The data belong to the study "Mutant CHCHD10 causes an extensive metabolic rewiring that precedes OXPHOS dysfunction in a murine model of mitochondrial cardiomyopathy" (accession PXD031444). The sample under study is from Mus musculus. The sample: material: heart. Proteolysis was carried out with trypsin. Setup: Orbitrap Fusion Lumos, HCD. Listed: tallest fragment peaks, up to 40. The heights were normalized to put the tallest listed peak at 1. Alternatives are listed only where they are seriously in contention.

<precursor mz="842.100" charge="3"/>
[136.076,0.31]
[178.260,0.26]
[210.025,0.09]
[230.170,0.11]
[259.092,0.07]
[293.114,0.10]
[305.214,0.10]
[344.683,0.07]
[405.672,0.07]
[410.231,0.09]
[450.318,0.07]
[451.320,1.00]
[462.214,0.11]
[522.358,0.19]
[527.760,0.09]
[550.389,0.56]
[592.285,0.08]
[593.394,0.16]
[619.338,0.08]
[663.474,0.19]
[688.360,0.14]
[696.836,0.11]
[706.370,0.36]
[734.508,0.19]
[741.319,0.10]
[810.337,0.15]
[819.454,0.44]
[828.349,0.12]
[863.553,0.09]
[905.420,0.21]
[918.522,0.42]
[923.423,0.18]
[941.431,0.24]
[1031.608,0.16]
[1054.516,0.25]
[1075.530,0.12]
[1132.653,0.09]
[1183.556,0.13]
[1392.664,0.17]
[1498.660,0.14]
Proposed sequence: HGETSASASLLEEADYEALVK[+304.2071]
Conf.: 0.99
Modified residues: a TMTpro tag on K21
Molecular formula: C103[13C]7H175N25[15N]2O40
Theoretical neutral mass: 2523.2665 Da
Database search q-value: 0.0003
Source protein: Titin (Ttn, A2ASS6)
Organism: Mus musculus
Precursor neutral mass: 2523.278 Da
Residues whose order the peaks leave open: H1-A8, E13-D15
Fragment matches:
[136.076,0.31] <Imm-Y>
[178.260,0.26] <?>
[210.025,0.09] <?>
[230.170,0.11] <?>
[259.092,0.07] <int EE>
[293.114,0.10] <int YE>
[305.214,0.10] <tag ion>
[344.683,0.07] <?>
[405.672,0.07] <b(9)-H2O++>
[410.231,0.09] <?>
[450.318,0.07] <?>
[451.320,1.00] <y(1)>
[462.214,0.11] <b(10)-H2O++>
[522.358,0.19] <?>
[527.760,0.09] <b(11)++>
[550.389,0.56] <y(2)>
[592.285,0.08] <b(12)++>
[593.394,0.16] <?>
[619.338,0.08] <?>
[663.474,0.19] <y(3)>
[688.360,0.14] <?>
[696.836,0.11] <?>
[706.370,0.36] <?>
[734.508,0.19] <y(4)>
[741.319,0.10] <b(8)>
[810.337,0.15] <b(9)-H2O>
[819.454,0.44] <?>
[828.349,0.12] <b(9)>
[863.553,0.09] <y(5)>
[905.420,0.21] <?>
[918.522,0.42] <?>
[923.423,0.18] <b(10)-H2O>
[941.431,0.24] <b(10)>
[1031.608,0.16] <?>
[1054.516,0.25] <b(11)>
[1075.530,0.12] <?>
[1132.653,0.09] <?>
[1183.556,0.13] <b(12)>
[1392.664,0.17] <?>
[1498.660,0.14] <b(15)>